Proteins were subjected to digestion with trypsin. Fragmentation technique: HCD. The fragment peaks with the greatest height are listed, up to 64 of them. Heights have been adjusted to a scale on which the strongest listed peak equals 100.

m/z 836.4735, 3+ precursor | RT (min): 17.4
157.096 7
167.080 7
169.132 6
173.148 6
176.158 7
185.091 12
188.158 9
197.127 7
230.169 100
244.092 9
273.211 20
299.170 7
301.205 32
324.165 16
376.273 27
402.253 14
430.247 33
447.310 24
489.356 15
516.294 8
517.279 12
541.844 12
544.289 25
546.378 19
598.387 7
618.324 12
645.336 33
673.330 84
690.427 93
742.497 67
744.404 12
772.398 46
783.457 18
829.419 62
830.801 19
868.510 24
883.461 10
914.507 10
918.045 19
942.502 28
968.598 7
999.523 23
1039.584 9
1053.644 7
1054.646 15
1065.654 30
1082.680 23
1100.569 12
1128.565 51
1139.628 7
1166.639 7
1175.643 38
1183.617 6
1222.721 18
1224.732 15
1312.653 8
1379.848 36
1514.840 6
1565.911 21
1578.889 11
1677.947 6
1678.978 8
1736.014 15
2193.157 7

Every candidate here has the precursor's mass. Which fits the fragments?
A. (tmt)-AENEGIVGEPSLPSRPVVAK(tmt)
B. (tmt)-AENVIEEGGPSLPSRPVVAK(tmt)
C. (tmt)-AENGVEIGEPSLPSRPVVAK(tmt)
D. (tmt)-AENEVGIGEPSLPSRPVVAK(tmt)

D: (tmt)-AENEVGIGEPSLPSRPVVAK(tmt). For the b and y ions, the match counts are 22 for A, 16 for B, 22 for C and 26 for D.

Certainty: almost certain
Fragment assignments: 230.169 -> intact tag; 690.427 -> y11^2; 673.330 -> b4; 742.497 -> y5; 829.419 -> b6; 1128.565 -> b9; 772.398 -> b5; 1379.848 -> y11; 645.336 -> a4; 430.247 -> b2; 301.205 -> b1; 1065.654 -> y8-17; 942.502 -> b7; 376.273 -> y1; 544.289 -> b3; 868.510 -> y15^2; 447.310 -> y2; 1082.680 -> y8; 999.523 -> b8; 1565.911 -> y13; 273.211 -> a1; 546.378 -> y3; 830.801 -> precursor-17^3; 918.045 -> y16^2; 783.457 -> y13^2; 1736.014 -> y15; 402.253 -> a2; 185.091 -> int PS; 744.404 -> a5; 541.844 -> y8^2; 1100.569 -> a9; 914.507 -> a7; 883.461 -> b15^2; 1039.584 -> y18^2; 244.092 -> int EN; 1312.653 -> b11; 516.294 -> a3; 167.080 -> int PS-18; 157.096 -> int VG; 968.598 -> y7-17; 197.127 -> int PV; 598.387 -> y9^2; 169.132 -> int PV-28